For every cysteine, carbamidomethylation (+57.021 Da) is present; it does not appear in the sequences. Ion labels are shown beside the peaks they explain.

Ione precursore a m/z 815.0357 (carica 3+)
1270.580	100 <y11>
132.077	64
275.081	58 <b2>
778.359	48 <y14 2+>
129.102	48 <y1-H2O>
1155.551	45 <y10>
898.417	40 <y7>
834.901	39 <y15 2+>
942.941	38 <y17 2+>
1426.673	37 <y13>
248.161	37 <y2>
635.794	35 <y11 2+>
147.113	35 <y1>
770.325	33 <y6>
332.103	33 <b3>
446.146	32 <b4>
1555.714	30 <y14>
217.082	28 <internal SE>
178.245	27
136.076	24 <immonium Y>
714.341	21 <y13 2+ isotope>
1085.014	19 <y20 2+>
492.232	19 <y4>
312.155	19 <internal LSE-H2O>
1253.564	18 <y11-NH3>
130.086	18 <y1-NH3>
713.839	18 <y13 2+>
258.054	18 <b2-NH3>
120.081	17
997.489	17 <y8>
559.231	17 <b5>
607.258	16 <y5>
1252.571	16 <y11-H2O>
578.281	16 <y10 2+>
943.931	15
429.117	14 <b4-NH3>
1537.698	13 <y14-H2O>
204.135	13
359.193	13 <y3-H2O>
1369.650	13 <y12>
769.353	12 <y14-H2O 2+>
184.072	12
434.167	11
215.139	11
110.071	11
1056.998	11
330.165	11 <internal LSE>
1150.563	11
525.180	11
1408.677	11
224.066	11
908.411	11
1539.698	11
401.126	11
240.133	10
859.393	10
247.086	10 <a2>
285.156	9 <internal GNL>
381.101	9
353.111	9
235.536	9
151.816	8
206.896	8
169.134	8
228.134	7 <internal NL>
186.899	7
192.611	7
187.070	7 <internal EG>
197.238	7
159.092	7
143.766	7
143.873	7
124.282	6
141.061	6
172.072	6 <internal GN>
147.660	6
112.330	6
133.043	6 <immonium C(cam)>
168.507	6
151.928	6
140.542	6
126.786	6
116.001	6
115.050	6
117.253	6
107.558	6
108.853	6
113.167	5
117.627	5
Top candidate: NCGNLSEIEGVDGTVKYDDETK [high]
Modified residues: only the fixed ones
Formula: C100H159N27O42S
Monoisotopic mass: 2442.0857 Da
Precursor mass error: -0.2 ppm
Matched intensity: 70%
Bonds covered: 17 of 21
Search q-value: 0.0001
Stretches of unproven order: N1-C2, S6-E7, G13-T14, D19-E20

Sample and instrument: Sample organism: Prevotella intermedia ATCC 25611 = DSM 20706. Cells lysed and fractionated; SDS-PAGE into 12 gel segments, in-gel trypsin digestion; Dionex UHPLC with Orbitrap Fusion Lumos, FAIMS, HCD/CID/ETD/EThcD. Conditions of this sample: strain: ATCC 25611. Protease: trypsin. These spectra were measured on Orbitrap Fusion Lumos.